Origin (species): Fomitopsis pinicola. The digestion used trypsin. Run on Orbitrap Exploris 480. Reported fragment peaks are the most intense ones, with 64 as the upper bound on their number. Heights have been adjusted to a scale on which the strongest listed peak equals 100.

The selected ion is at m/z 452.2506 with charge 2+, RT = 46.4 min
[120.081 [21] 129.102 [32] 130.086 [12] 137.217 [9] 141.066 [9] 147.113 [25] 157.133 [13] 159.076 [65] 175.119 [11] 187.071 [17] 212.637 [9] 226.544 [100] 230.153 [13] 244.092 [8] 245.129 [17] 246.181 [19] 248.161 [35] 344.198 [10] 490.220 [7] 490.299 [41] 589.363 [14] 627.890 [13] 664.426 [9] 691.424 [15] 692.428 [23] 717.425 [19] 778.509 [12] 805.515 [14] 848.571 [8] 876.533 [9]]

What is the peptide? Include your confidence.
DAGAVPFVK
Probability: 99%

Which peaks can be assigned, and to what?
- y1, 147.113
- y2, 246.181
- y4, 490.299
- y5, 589.363
- y7, 717.425
- b2, 187.071
- b3, 244.092
- y1-H2O, 129.102
- y1-NH3, 130.086
- a2, 159.076
- internal VPF, 344.198
- imm. F, 120.081

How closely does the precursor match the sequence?
The m/z calculates to 452.2504, so the error is +0.5 ppm.